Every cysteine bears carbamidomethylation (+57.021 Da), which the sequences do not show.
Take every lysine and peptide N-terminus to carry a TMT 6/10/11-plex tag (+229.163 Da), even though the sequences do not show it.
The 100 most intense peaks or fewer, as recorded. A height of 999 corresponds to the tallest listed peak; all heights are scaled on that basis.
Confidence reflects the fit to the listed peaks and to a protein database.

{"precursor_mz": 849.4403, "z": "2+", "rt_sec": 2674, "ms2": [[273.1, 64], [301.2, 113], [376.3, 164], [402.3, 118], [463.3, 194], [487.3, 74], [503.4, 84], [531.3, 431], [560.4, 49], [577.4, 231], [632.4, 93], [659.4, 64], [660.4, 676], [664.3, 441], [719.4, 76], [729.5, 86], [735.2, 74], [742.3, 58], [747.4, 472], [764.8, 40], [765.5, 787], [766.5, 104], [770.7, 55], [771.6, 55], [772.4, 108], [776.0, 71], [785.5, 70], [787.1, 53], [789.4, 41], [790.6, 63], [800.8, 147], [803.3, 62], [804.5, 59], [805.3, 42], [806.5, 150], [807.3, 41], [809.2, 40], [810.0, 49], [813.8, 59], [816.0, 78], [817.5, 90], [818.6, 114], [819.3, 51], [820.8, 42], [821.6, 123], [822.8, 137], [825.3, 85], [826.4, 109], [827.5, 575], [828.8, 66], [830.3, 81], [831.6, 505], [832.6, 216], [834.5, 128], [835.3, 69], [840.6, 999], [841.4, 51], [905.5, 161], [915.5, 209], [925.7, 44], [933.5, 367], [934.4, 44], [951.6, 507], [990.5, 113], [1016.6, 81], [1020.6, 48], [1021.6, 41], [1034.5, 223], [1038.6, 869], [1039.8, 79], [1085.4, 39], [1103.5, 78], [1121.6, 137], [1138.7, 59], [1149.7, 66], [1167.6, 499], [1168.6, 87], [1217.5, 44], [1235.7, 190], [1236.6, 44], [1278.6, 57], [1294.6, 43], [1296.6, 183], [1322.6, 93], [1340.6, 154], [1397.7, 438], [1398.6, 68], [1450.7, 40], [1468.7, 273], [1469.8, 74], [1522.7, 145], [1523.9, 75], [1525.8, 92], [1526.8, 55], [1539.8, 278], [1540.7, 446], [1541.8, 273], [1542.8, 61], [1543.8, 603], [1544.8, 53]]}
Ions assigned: y1 +K = 376.3; y2 +S = 463.3; y3 +N = 577.4; y4 +S = 664.3; y5 +T = 765.5; y6 +W = 951.6; y7 +S = 1038.6; y8 +E = 1167.6; y9 +E = 1296.6; y10 +T = 1397.7; b1 +A = 301.2; b2 +T = 402.3; b3 +E = 531.3; b4 +E = 660.4; b5 +S = 747.4; b6 +W = 933.5; b7 +T = 1034.5; b8 +S = 1121.6; b9 +N = 1235.7; b10 +S = 1322.6; y3-NH3 = 560.4; y7-H2O = 1020.6; y8-H2O = 1149.7; y9-H2O = 1278.6; b6-H2O = 915.5; b7-H2O = 1016.6; b8-H2O = 1103.5; a3 = 503.4; a4 = 632.4; a5 = 719.4; a6 = 905.5; a10 = 1294.6; prec-H2O++ = 840.6; y5 isotope = 766.5; y8 isotope = 1168.6; b9 isotope = 1236.6; y10 isotope = 1398.6
Top hit: ATEESWTSNSK, 99%
PTMs: only the fixed ones | Chemical formula: C67[13C]8H118N16[15N]2O26 | Calculated monoisotopic mass: 1696.8674 Da | Mass error: -0.8 ppm | Residues the ladder does not order: none

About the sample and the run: The sample was prepared from Homo sapiens. Recorded for this sample: fraction: 17. Cleavage enzyme: trypsin. Data were collected with CID fragmentation on Orbitrap Fusion Lumos. Fragment tolerance: 0.5 m/z.